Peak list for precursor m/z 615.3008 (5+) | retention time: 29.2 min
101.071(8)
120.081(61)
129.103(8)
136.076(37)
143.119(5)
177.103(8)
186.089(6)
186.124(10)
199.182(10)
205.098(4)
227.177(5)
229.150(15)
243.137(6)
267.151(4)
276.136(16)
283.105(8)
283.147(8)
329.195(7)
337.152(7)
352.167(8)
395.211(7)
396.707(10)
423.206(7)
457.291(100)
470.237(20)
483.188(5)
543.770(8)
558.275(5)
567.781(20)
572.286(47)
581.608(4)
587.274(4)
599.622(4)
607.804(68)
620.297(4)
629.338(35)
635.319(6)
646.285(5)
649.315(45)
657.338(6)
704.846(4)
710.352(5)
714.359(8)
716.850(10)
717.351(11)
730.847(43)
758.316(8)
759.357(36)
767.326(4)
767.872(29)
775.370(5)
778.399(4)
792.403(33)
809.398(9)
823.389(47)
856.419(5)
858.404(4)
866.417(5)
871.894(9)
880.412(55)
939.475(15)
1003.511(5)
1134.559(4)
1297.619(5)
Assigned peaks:
Q immonium: 101.071
F immonium: 120.081
y1-H2O: 129.103
Y immonium: 136.076
GF-CO internal: 177.103
GQ internal: 186.089
a2: 199.182
GF internal: 205.098
b2: 227.177
y4++: 229.150
IE internal: 243.137
AGF internal: 276.136
GFF internal: 352.167
y7++: 396.707
AGFF internal: 423.206
y4: 457.291
y8++: 470.237
FYGD internal: 483.188
y9++: 543.770
b10++: 567.781
y10++: 572.286
b15+++: 587.274
y11++: 607.804
b16+++: 620.297
y6: 629.338
b11++: 649.315
y12++: 657.338
y13++: 714.359
b12++: 730.847
b13++: 759.357
y7-NH3: 775.370
y14++: 778.399
y7: 792.403
b14++: 823.389
b15-NH3++: 871.894
b15++: 880.412
y8: 939.475
b10: 1134.559
b11: 1297.619
Plausible peptides:
  LIEHSGRPEDYYGQNVAGFFYGDPGRK | 99%
Mods: none; Molecular formula: C139H198N38O42; Calculated mass: 3071.4526 Da; Explained intensity: 82%; Bond coverage: 14 of 26; Precursor neutral mass: 3071.468 Da; Order not fixed by the main ion series: E3-D10, G22-D23, P24-K27

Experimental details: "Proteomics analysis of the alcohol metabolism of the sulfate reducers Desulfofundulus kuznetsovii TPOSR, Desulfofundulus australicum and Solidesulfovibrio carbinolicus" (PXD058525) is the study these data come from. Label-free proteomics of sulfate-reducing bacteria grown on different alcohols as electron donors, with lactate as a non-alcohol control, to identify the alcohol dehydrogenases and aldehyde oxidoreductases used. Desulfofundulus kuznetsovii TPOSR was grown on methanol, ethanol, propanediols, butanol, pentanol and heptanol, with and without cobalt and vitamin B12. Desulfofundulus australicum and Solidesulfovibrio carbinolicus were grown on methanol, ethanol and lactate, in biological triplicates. Sample details: material: cells; genotype: wild type; treatment: electron donor: methanol; dose: 20 mM; medium: sulfate basal medium with cobalt and vitamin B12; time: mid-exponential phase. Proteins were proteolysed with trypsin. Run on Orbitrap Exploris 480, fragmented with HCD.